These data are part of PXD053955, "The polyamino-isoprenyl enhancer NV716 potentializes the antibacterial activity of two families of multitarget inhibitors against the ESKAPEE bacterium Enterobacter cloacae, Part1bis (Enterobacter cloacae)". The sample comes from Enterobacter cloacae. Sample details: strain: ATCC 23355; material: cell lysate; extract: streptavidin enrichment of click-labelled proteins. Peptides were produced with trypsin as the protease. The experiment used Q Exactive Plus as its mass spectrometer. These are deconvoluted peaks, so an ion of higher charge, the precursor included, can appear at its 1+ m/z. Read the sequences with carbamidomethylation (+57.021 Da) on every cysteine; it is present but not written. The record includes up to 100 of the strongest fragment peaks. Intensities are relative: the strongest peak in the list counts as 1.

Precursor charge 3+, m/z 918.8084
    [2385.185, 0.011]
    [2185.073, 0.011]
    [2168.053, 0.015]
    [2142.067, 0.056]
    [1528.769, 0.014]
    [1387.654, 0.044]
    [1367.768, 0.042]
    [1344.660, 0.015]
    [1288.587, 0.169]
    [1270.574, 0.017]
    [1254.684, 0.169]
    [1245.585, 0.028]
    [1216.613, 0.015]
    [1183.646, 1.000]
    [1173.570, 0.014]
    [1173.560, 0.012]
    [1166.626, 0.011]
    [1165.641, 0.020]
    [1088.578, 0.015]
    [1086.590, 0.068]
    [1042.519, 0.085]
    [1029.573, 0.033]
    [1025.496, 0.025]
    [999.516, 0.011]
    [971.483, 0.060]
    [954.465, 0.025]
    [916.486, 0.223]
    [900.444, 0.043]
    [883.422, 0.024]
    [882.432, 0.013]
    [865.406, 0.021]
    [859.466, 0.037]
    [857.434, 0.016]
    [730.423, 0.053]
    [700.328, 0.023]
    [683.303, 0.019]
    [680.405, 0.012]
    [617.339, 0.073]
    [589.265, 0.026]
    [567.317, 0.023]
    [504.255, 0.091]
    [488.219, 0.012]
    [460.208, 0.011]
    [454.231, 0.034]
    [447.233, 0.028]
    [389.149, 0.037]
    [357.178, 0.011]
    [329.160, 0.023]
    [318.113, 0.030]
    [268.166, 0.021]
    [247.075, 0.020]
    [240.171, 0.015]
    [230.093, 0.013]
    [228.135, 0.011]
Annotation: y4 447.23 | y5 504.26 | y6 617.34 | y7 730.42 | y8 859.47 | y9 916.49 | y10 1029.57 | y11 1086.59 | y12 1183.65 | y13 1254.68 | y14 1367.77 | b2 228.14 | b3 357.18 | b6 700.33 | b8 900.44 | b9 971.48 | b10 1042.52 | b11 1173.56 | b12 1288.59 | b13 1387.65 | y12-H2O 1165.64 | y12-NH3 1166.63 | b6-NH3 683.30 | b8-H2O 882.43 | b8-NH3 883.42 | b10-NH3 1025.50 | b12-H2O 1270.57 | int. MD 247.08 | int. PGI 268.17 | int. AMD 318.11 | int. AAMD 389.15 | int. PGIGE 454.23 | int. PGIGEI 567.32
Candidate: LNEDGK[Carbamyl]TVAAMDVLAPGIGEIIGGSQR (0.90)
Cleavages seen: 19 of 26 | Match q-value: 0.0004 | Protein: Asparagine--tRNA ligase (asnS, A0A7H8UJM9) | Residues: 370-396 | Stretches of unproven order: L1-N2, D4-K6, T7-V8, G24-R27